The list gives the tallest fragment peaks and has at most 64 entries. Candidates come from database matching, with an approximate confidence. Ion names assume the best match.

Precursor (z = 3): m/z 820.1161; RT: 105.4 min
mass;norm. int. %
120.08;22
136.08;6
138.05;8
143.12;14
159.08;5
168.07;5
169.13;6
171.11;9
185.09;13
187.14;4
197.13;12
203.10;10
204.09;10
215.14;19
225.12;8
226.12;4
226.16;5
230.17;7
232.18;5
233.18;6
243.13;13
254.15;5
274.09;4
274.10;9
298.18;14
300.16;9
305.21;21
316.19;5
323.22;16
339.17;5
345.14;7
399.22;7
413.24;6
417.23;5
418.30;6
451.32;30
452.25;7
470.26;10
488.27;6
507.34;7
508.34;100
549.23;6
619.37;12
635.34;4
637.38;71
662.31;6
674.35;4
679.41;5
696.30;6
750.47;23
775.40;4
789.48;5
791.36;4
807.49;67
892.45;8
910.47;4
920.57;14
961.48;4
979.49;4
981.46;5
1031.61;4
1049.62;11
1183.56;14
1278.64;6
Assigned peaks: 451.32 (y1) | 226.16 (y1++) | 508.34 (y2) | 637.38 (y3) | 750.47 (y4) | 807.49 (y5) | 920.57 (y6) | 1049.62 (y7) | 203.10 (b2) | 316.19 (b3) | 417.23 (b4) | 488.27 (b5) | 635.34 (b6) | 910.47 (b9) | 1183.56 (b12) | 619.37 (y3-H2O) | 789.48 (y5-H2O) | 1031.61 (y7-H2O) | 185.09 (b2-H2O) | 298.18 (b3-H2O) | 399.22 (b4-H2O) | 470.26 (b5-H2O) | 674.35 (b7-H2O) | 892.45 (b9-H2O) | 979.49 (b10-H2O) | 1278.64 (b13-H2O) | 143.12 (internal-IG-CO) | 159.08 (internal-AS) | 171.11 (internal-IG) | 187.14 (internal-TL-CO) | 197.13 (internal-TL-H2O) | 215.14 (internal-TL) | 225.12 (internal-IE-H2O) | 243.13 (internal-IE) | 274.10 (internal-SAD) | 300.16 (internal-ADL) | 345.14 (internal-ASAD) | 413.24 (internal-ADLI) | 120.08 (F immonium) | 305.21 (intact tag)
Peptide matches:
  TTLTAFGFASADLIEIGLEGK(+304.21) (confidence 0.99)
Precursor mass error: -2.6 ppm
Protein: Apolipoprotein B-100 (APOB, P04114)
Neutral mass: 2457.326 Da
Residues whose order the peaks leave open: G7-A9, S10-D12

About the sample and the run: Species: Homo sapiens. The protease here was trypsin. Run on Orbitrap Exploris 480, fragmented with HCD.